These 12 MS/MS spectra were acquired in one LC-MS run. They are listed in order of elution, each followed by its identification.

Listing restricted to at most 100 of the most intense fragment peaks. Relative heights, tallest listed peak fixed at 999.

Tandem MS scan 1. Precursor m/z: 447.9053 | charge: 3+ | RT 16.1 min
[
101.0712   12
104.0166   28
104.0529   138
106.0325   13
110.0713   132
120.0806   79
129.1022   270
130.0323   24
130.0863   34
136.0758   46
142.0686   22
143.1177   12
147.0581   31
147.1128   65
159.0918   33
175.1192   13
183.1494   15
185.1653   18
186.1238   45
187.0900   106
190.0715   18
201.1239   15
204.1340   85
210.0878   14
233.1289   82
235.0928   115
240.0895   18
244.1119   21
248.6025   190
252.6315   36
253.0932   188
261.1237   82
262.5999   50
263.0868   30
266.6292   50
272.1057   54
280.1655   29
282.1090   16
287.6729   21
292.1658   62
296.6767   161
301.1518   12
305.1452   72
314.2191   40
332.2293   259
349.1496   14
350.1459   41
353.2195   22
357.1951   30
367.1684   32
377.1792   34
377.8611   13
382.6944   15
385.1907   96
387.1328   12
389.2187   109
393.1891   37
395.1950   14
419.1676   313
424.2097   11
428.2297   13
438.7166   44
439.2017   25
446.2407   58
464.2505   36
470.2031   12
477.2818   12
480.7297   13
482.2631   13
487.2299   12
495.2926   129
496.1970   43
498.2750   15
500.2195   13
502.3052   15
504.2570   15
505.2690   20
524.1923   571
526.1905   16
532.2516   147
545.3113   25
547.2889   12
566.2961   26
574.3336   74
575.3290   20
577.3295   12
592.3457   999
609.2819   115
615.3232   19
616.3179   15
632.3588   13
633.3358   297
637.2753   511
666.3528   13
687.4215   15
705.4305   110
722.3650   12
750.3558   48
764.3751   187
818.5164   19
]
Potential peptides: {"HDPC[+71.0371]ILPYKGK": 0.90}
Peak identities:
  110.07 imm H
  129.10 y_1-H2O
  130.09 y_1-NH3
  136.08 imm Y
  147.11 y_1
  186.12 y_2-H2O
  204.13 y_2
  233.13 PY-CO internal
  244.11 PC[+71.0371]-CO internal
  253.09 b_2
  261.12 PY internal
  262.60 b_4 2+
  272.11 PC[+71.0371] internal
  292.17 YK internal
  296.68 y_5 2+
  314.22 y_3-H2O
  332.23 y_3
  350.15 b_3
  353.22 y_6 2+
  385.19 PC[+71.0371]I internal
  387.13 DPC[+71.0371] internal
  389.22 PYK internal
  424.21 b_7 2+
  446.24 PYKG internal
  477.28 y_4-H2O
  495.29 y_4
  496.20 a_4
  498.28 PC[+71.0371]IL internal
  500.22 DPC[+71.0371]I internal
  502.31 LPYK internal
  524.19 b_4
  545.31 y_9 2+
  592.35 y_5
  609.28 a_5
  637.28 b_5
  705.43 y_6
  722.37 a_6
  750.36 b_6
  818.52 y_7

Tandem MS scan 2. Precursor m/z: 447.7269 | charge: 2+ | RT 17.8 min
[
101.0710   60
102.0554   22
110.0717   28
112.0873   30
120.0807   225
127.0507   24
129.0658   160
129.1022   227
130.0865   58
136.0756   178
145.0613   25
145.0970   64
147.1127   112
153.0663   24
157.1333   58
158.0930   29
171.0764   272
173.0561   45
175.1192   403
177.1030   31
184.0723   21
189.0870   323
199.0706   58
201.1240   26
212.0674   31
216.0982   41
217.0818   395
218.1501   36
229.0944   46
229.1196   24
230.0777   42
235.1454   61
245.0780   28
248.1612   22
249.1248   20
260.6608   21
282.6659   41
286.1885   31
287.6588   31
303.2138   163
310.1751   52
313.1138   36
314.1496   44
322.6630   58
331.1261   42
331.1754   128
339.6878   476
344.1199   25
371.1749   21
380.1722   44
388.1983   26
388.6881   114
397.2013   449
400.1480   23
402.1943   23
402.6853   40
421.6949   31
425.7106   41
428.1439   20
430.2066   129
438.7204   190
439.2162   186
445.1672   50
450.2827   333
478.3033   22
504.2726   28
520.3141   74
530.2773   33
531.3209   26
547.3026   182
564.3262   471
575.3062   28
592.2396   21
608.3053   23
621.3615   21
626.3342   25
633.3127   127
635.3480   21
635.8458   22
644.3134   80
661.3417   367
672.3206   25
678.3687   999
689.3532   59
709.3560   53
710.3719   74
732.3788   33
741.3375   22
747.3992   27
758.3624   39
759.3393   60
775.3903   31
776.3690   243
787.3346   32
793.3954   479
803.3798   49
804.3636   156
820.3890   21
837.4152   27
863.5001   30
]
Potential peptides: {"TDNNFKR": 0.99}
Peak identities:
  112.09 imm R-NH3
  120.08 imm F
  158.09 y_1-NH3
  175.12 y_1
  189.09 a_2
  199.07 b_2-H2O
  217.08 b_2
  229.09 NN internal
  230.08 DN internal
  282.67 y_4 2+
  286.19 y_2-NH3
  303.21 y_2
  313.11 b_3-H2O
  331.13 b_3
  331.18 y_5-NH3 2+
  339.69 y_5 2+
  344.12 DNN internal
  388.20 y_6-H2O 2+
  388.69 y_6-NH3 2+
  397.20 y_6 2+
  428.14 b_4-NH3
  438.72 p-H2O 2+
  439.22 p-NH3 2+
  445.17 b_4
  450.28 y_3
  547.30 y_4-NH3
  564.33 y_4
  592.24 b_5
  661.34 y_5-NH3
  678.37 y_5
  775.39 y_6-H2O
  776.37 y_6-NH3
  793.40 y_6

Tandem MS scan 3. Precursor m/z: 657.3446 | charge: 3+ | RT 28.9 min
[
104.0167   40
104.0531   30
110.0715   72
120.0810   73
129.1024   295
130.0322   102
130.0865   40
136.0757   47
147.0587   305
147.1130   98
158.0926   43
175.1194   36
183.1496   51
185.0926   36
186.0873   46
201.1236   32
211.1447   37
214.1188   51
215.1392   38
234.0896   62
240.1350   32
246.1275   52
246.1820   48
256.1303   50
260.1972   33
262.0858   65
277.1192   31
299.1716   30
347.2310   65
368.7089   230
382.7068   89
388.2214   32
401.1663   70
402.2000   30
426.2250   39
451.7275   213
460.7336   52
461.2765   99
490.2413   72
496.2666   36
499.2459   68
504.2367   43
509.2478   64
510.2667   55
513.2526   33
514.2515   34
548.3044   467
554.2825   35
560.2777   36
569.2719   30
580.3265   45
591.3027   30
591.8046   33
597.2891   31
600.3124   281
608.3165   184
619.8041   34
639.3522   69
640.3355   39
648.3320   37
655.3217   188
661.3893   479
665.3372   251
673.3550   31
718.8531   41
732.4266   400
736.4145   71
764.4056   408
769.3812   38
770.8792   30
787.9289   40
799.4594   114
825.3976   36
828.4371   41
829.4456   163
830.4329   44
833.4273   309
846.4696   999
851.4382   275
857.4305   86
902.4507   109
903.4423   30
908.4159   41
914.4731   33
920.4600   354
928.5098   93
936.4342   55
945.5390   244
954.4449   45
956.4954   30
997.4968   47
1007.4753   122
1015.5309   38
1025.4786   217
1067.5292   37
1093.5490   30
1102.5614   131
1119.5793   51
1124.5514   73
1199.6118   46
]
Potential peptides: {"SGGLHGVGVSC[+71.0371]VNALSNSLK": 0.90}
Peak identities:
  110.07 imm H
  129.10 y_1-H2O
  130.09 y_1-NH3
  147.11 y_1
  158.09 NA-CO internal
  186.09 NA internal
  201.12 LS internal
  214.12 VN internal
  234.09 SC[+71.0371]-CO internal
  260.20 y_2
  262.09 SC[+71.0371] internal
  299.17 NAL internal
  347.23 y_3
  382.71 b_9 2+
  402.20 LSNS internal
  426.23 b_10 2+
  461.28 y_4
  504.24 b_11-H2O 2+
  509.25 b_6
  548.30 y_5
  608.32 b_7
  619.80 b_13 2+
  655.32 b_14 2+
  661.39 y_6
  665.34 b_8
  732.43 y_7
  736.41 a_9
  764.41 b_9
  828.44 y_16 2+
  829.45 y_8-NH3
  833.43 b_10-H2O
  846.47 y_8
  851.44 b_10
  928.51 y_9-NH3
  945.54 y_9
  997.50 a_11
  1007.48 b_11-H2O
  1025.48 b_11
  1102.56 y_10-NH3
  1119.58 y_10
  1124.55 b_12

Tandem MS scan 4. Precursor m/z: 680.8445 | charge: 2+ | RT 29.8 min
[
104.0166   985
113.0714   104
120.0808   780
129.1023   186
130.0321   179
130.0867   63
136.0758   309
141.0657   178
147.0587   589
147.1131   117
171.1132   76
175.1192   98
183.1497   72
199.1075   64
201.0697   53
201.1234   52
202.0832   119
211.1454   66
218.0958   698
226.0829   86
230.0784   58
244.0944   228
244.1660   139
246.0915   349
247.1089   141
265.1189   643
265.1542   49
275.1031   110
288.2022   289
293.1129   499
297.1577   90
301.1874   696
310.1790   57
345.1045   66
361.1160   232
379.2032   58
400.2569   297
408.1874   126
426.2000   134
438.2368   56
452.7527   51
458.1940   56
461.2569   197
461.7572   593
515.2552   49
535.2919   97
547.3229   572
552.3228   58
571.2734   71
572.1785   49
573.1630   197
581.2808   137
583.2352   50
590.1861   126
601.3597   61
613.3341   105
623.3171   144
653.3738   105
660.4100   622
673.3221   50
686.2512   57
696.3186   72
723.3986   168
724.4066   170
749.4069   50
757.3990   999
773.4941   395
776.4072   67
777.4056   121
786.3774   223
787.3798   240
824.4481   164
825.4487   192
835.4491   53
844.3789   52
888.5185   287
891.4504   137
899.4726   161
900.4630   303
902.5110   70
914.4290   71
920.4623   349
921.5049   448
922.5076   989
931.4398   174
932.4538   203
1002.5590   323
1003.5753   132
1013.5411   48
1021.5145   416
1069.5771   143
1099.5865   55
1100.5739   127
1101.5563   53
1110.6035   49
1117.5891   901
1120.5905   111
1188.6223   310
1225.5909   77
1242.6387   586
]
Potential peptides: {"EYFPTATLQYK": 0.90}
Peak identities:
  120.08 imm F
  129.10 y_1-H2O
  130.09 y_1-NH3
  136.08 imm Y
  147.11 y_1
  265.12 a_2
  275.10 b_2-H2O
  293.11 b_2
  310.18 y_2
  438.24 y_3
  461.26 y_8 2+
  723.40 y_6
  824.45 y_7
  921.50 y_8

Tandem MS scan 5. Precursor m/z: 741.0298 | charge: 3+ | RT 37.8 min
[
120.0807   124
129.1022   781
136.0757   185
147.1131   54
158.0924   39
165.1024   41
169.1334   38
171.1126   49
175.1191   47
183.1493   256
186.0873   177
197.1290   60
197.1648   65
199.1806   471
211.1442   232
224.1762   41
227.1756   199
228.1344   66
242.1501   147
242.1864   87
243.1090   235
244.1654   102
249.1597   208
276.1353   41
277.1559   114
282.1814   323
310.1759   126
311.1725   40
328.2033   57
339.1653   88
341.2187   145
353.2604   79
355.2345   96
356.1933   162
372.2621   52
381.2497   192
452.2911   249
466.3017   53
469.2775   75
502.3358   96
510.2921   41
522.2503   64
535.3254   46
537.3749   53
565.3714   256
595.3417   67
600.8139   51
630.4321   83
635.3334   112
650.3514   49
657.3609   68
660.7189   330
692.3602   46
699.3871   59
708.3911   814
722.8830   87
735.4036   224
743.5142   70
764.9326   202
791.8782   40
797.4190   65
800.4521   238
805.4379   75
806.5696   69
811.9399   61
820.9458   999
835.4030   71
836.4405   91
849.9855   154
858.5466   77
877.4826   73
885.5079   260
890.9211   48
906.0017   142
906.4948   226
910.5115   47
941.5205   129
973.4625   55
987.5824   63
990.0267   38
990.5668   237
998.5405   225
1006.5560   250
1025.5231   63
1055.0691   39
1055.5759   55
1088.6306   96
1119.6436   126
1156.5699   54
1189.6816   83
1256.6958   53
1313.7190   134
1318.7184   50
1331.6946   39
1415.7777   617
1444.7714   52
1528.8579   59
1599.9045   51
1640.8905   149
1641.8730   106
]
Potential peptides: {"YLFQSGGPSQMDLFDYKPK": 0.90}
Peak identities:
  120.08 imm F
  129.10 y_1-H2O
  136.08 imm Y
  147.11 y_1
  244.17 y_2
  249.16 a_2
  277.16 b_2
  355.23 y_3-NH3
  372.26 y_3
  535.33 y_4
  650.35 y_5
  791.88 y_14 2+
  797.42 y_6
  835.40 y_15 2+
  890.92 y_16-NH3 2+
  910.51 y_7
  1025.52 y_8
  1156.57 y_9

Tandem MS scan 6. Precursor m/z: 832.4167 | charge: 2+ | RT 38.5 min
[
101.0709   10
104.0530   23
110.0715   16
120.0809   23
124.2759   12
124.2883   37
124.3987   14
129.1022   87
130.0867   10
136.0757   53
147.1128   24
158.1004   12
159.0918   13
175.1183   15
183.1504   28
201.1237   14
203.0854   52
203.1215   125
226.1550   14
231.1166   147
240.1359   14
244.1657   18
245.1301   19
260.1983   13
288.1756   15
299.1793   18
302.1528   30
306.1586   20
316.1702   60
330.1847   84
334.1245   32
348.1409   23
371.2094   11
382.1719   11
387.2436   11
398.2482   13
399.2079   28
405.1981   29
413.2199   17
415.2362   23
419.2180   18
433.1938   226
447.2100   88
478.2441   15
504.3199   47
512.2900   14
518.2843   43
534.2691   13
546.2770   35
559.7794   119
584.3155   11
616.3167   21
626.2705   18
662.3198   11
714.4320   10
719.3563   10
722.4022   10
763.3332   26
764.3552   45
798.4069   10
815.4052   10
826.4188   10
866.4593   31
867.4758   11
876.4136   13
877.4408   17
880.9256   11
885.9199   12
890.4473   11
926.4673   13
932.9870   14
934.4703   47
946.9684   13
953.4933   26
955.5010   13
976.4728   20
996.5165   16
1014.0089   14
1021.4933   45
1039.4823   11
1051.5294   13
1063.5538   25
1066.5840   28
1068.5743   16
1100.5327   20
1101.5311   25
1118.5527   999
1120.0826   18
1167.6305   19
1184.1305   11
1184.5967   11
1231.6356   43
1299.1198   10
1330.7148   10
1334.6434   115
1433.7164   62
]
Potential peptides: {"MVVCIPSGITEVEMR": 0.90}
Peak identities:
  104.05 imm M
  175.12 y_1
  203.09 VC internal
  203.12 a_2
  231.12 b_2
  302.15 VVC internal
  306.16 y_2
  316.17 VCI internal
  330.18 b_3
  405.20 a_4
  413.22 VCIP internal
  415.24 VVCI internal
  433.19 b_4
  518.28 a_5
  534.27 y_4
  546.28 b_5
  559.78 y_10 2+
  616.32 y_11 2+
  764.36 y_6
  877.44 y_7
  934.47 y_8
  1021.49 y_9
  1100.53 y_10-H2O
  1101.53 y_10-NH3
  1118.55 y_10
  1231.64 y_11
  1334.64 y_12
  1433.72 y_13

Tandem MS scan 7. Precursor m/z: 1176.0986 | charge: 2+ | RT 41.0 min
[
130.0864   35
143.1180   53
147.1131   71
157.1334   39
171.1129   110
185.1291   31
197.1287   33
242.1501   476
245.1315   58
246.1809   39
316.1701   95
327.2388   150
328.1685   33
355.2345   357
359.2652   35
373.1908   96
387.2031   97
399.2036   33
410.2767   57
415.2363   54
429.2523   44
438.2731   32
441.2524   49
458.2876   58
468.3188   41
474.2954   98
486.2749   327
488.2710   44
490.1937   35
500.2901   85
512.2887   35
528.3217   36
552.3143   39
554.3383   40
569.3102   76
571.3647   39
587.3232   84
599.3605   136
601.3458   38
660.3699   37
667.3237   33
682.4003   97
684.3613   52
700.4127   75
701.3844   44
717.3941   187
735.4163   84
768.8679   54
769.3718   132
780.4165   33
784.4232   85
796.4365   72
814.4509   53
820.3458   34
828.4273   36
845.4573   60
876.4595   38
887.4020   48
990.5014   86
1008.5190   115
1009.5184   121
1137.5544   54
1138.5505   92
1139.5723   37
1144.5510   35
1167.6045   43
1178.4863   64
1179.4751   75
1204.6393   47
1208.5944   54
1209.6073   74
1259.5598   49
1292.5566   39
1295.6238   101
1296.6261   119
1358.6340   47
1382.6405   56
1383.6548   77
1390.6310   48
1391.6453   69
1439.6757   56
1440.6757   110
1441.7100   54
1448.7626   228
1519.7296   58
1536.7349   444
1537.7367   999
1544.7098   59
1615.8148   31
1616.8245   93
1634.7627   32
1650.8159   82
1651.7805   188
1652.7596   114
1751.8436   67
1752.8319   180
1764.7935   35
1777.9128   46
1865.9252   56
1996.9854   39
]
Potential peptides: {"AVAIMLTNPGSSAEYQGWDLVK at M+1": 0.99}
Peak identities:
  130.09 y_1-NH3
  143.12 a_2
  147.11 y_1
  171.11 b_2
  242.15 b_3
  246.18 y_2
  316.17 AIM internal
  327.24 a_4
  355.23 b_4
  359.27 y_3
  415.24 VAIM internal
  429.25 AIML internal
  474.30 y_4
  486.27 b_5
  571.36 a_6
  599.36 b_6
  660.37 y_5
  682.40 b_7-H2O
  700.41 b_7
  717.39 y_6
  768.87 y_14 2+
  769.37 y_14 2+ M+1
  796.44 b_8-H2O
  814.45 b_8
  828.43 y_7-NH3
  845.46 y_7
  990.50 y_8-H2O
  1008.52 y_8
  1009.52 y_8 M+1
  1137.55 y_9
  1138.55 y_9 M+1
  1208.59 y_10
  1209.61 y_10 M+1
  1295.62 y_11
  1296.63 y_11 M+1
  1382.64 y_12
  1383.65 y_12 M+1
  1439.68 y_13
  1440.68 y_13 M+1
  1519.73 y_14-NH3
  1536.73 y_14
  1537.74 y_14 M+1
  1751.84 y_16

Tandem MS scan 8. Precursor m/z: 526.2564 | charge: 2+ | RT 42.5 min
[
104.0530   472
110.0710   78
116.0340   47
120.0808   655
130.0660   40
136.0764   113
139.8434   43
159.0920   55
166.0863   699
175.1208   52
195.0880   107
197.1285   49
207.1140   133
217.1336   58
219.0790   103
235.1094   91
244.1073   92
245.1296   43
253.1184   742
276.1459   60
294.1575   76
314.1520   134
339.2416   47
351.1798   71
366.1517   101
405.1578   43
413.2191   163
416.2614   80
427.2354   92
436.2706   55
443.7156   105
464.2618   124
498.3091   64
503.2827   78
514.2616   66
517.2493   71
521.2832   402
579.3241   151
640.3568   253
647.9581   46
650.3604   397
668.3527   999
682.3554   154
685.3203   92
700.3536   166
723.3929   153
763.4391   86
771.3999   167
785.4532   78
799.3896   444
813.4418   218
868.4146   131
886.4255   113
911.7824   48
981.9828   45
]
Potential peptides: {"HGVGLGFMSF": 0.99}
Peak identities:
  104.05 imm M
  110.07 imm H
  120.08 imm F
  166.09 y_1
  195.09 b_2
  219.08 MS internal
  235.11 y_2-H2O
  253.12 y_2
  276.15 b_3-H2O
  294.16 b_3
  351.18 b_4
  366.15 y_3-H2O
  443.72 b_9 2+
  464.26 b_5
  517.25 p-H2O 2+
  521.28 b_6
  640.36 a_7
  668.35 b_7
  771.40 a_8
  799.39 b_8
  868.41 b_9-H2O
  886.43 b_9

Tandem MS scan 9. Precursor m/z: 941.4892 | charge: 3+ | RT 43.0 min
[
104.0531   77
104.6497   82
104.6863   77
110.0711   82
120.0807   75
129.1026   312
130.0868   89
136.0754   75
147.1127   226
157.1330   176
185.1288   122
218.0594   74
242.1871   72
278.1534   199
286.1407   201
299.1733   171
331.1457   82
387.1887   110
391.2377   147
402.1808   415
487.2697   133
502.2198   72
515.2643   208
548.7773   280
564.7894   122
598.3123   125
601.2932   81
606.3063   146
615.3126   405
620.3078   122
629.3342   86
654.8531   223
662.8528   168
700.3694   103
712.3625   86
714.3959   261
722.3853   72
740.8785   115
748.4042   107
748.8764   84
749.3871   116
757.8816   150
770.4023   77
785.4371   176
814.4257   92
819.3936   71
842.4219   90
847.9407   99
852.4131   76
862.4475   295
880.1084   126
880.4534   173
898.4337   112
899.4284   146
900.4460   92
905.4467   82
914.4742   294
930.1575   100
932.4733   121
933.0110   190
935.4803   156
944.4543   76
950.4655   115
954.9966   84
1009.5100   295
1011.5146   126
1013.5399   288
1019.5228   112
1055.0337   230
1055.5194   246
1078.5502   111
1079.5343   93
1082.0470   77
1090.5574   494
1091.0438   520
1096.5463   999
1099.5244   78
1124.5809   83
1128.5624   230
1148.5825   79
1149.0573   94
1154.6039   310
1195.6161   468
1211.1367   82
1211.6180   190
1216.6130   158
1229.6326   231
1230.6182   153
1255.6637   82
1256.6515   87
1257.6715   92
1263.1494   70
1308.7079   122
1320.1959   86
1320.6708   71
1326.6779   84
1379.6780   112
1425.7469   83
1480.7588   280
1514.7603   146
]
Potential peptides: {"ALNCLKAAEVDTLGDLVSFNKNDLMK": 0.90}
Peak identities:
  104.05 imm M
  120.08 imm F
  129.10 y_1-H2O
  130.09 y_1-NH3
  147.11 y_1
  157.13 a_2
  185.13 b_2
  218.06 NC internal
  242.19 LK internal
  278.15 y_2
  286.14 LGD internal
  299.17 b_3
  331.15 LNC internal
  387.19 DTLG internal
  391.24 y_3
  402.18 b_4
  487.27 a_5
  515.26 b_5
  548.78 y_9 2+
  564.79 b_11 2+
  598.31 y_10 2+
  606.31 b_12-H2O 2+
  615.31 b_12 2+
  620.31 y_5
  654.85 y_11 2+
  662.85 b_13-H2O 2+
  700.37 b_14 2+
  712.36 y_12 2+
  714.40 b_7
  740.88 y_13 2+
  748.40 y_6
  748.88 b_15-H2O 2+
  757.88 b_15 2+
  785.44 b_8
  814.43 b_16 2+
  847.94 y_15 2+
  862.45 y_7
  880.11 y_24 3+
  905.45 y_16 2+
  914.47 b_9
  935.48 p-H2O 3+
  955.00 y_17 2+
  1009.51 y_8
  1013.54 b_10
  1019.52 y_18 2+
  1055.03 y_19 2+
  1078.55 y_9-H2O
  1079.53 y_9-NH3
  1082.05 y_20-NH3 2+
  1090.56 y_20 2+
  1096.55 y_9
  1128.56 b_11
  1154.60 y_21 2+
  1195.62 y_10
  1211.14 y_22 2+
  1211.62 b_12-H2O
  1216.61 b_23 2+
  1229.63 b_12
  1308.71 y_11
  1480.76 y_13
  1514.76 b_15

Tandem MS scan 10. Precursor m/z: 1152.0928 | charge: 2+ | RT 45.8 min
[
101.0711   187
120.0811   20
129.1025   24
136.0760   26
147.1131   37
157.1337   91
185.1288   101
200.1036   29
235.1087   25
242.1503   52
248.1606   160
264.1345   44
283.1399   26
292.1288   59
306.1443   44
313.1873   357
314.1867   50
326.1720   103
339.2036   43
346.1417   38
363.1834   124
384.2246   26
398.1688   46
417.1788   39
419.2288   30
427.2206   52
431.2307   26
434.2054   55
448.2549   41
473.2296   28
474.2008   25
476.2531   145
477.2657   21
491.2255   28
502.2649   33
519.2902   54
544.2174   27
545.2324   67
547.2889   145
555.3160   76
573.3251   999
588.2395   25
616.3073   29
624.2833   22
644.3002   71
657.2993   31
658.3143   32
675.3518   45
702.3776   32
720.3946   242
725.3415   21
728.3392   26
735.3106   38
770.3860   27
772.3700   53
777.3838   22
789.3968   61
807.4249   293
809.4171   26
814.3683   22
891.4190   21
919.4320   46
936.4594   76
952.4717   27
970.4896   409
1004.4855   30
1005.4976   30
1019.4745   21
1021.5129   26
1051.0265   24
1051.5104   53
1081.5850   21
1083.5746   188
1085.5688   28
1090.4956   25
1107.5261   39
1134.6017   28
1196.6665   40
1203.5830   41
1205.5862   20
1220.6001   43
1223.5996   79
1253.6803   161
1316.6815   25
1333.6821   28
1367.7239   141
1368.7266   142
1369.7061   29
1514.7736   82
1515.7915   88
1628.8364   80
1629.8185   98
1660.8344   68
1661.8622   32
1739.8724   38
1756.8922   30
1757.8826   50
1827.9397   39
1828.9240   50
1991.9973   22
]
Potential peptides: {"ALQYAQNFNGLIYSFPLDTK": 0.99}
Peak identities:
  101.07 imm Q
  120.08 imm F
  129.10 y_1-H2O
  136.08 imm Y
  147.11 y_1
  157.13 a_2
  185.13 b_2
  200.10 AQ internal
  235.11 YA internal
  242.15 LQ internal
  248.16 y_2
  264.13 QY-CO internal
  292.13 QY internal
  313.19 b_3
  326.17 PLD internal
  398.17 YSF internal
  427.22 PLDT internal
  448.25 a_4
  476.25 b_4
  491.23 QYAQ internal
  519.29 a_5
  547.29 b_5
  555.32 y_5-H2O
  573.33 y_5
  658.31 b_6-NH3
  675.35 b_6
  702.38 y_6-H2O
  720.39 y_6
  772.37 b_7-NH3
  789.40 b_7
  807.42 y_7
  919.43 b_8-NH3
  936.46 b_8
  952.47 y_8-H2O
  970.49 y_8
  1051.03 y_18-H2O 2+
  1051.51 y_18-NH3 2+
  1083.57 y_9
  1090.50 b_10-NH3
  1107.53 b_10
  1196.67 y_10
  1203.58 b_11-NH3
  1220.60 b_11
  1253.68 y_11
  1333.68 b_12
  1367.72 y_12
  1368.73 y_12 M+1
  1628.84 y_14
  1739.87 y_15-NH3
  1756.89 y_15
  1757.88 y_15 M+1

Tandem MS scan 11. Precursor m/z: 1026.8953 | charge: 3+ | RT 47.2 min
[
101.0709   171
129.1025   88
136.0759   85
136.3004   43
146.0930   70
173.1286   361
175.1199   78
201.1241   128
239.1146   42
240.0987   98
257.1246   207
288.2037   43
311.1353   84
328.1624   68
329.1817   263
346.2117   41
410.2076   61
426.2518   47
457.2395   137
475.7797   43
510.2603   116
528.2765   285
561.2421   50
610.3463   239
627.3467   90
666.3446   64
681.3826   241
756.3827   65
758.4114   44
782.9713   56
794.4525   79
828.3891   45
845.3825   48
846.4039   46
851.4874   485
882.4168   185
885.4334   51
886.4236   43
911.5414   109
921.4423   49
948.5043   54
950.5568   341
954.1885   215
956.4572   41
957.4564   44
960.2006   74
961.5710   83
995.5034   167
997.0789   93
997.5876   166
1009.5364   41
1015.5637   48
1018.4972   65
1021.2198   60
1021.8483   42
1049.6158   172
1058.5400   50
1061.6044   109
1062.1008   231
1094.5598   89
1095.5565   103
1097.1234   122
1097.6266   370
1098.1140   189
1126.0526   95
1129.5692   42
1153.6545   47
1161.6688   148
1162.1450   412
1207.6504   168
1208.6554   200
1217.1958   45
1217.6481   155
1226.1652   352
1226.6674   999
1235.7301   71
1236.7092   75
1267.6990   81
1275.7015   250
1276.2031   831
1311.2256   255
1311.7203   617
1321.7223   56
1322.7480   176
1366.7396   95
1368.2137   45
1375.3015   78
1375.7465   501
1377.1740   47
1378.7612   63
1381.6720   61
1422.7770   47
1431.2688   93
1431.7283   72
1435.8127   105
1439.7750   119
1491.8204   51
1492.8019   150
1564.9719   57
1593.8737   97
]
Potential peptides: {"SIQQAVEEAEATSGLKISSVVVGIAGQHIR at M+1": 0.99}
Peak identities:
  101.07 imm Q
  173.13 a_2
  175.12 y_1
  201.12 b_2
  257.12 AGQ internal
  288.20 y_2
  328.16 QQA internal
  329.18 b_3
  426.25 y_8 2+
  457.24 b_4
  475.78 y_9 2+
  510.26 b_5-H2O
  528.28 b_5
  610.35 y_5
  627.35 b_6
  681.38 y_6
  756.38 b_7
  794.45 y_7
  851.49 y_8
  885.43 b_8
  950.56 y_9
  956.46 b_9
  957.46 b_9 M+1
  961.57 y_19 2+
  997.08 y_20 2+
  997.59 y_20 2+ M+1
  1049.62 y_10
  1061.60 y_21 2+
  1062.10 y_21 2+ M+1
  1097.12 y_22 2+
  1097.63 y_22 2+ M+1
  1217.65 y_24-NH3 2+
  1226.17 y_24 2+
  1226.67 y_24 2+ M+1
  1235.73 y_12
  1275.70 y_25 2+
  1276.20 y_25 2+ M+1
  1311.23 y_26 2+
  1311.72 y_26 2+ M+1
  1322.75 y_13
  1366.74 y_27-NH3 2+
  1435.81 y_14

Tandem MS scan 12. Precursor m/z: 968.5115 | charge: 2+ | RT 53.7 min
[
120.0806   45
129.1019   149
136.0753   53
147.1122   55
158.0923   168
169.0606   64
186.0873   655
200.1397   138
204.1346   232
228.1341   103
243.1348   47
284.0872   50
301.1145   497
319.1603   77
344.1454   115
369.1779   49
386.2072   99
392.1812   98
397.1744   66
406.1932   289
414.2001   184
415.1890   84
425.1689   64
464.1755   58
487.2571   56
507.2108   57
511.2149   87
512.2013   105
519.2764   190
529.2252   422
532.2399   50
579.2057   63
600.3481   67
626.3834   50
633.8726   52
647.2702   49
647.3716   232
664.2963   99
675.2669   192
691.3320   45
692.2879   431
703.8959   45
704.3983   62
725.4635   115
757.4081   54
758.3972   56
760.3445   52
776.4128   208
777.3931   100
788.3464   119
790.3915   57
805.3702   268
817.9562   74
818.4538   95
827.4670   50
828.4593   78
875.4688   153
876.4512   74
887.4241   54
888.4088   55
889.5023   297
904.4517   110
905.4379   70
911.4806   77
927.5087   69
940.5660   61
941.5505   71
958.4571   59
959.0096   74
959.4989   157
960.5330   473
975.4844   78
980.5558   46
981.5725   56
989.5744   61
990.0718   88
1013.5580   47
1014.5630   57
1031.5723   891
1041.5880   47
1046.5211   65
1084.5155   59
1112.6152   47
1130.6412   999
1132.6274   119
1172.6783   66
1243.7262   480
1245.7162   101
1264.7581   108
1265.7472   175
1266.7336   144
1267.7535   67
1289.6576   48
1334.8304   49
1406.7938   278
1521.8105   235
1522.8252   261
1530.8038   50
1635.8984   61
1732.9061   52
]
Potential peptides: {"NADLDYIVAALEKISDGK at M+1": 0.99}
Peak identities:
  129.10 y_1-H2O
  136.08 imm Y
  147.11 y_1
  158.09 a_2
  169.06 b_2-NH3
  186.09 b_2
  204.13 y_2
  243.13 LE internal
  284.09 b_3-NH3
  301.11 b_3
  319.16 y_3
  344.15 DLD internal
  392.18 LDY internal
  397.17 b_4-NH3
  406.19 y_4
  414.20 b_4
  507.21 DLDY internal
  511.21 b_5-H2O
  512.20 b_5-NH3
  519.28 y_5
  529.23 b_5
  647.37 y_6
  664.30 a_6
  675.27 b_6-NH3
  692.29 b_6
  703.90 y_13 2+
  704.40 y_13 2+ M+1
  758.40 y_7-H2O
  776.41 y_7
  788.35 b_7-NH3
  805.37 b_7
  817.96 y_15 2+
  818.45 y_15 2+ M+1
  875.47 y_16 2+
  876.45 a_8
  887.42 b_8-NH3
  889.50 y_8
  904.45 b_8
  958.46 b_9-NH3
  959.01 p-H2O 2+
  959.50 p-NH3 2+
  960.53 y_9
  975.48 b_9
  1013.56 y_10-H2O
  1014.56 y_10-NH3
  1031.57 y_10
  1046.52 b_10
  1112.62 y_11-H2O
  1130.64 y_11
  1243.73 y_12
  1406.79 y_13
  1521.81 y_14
  1522.83 y_14 M+1
  1732.91 y_16-NH3

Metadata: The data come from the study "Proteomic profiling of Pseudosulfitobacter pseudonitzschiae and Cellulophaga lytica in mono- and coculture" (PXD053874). Species listed for the study: Cellulophaga lytica and Pseudosulfitobacter pseudonitzschiae. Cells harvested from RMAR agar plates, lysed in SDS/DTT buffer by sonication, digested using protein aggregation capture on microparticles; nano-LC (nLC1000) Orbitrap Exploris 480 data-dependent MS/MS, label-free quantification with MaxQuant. The sample: material: cells from agar colonies; medium: RMAR agar (1.2% agar). The proteins underwent trypsin digestion. Mass spectrometer: Orbitrap Exploris 480. Fragmentation method: HCD.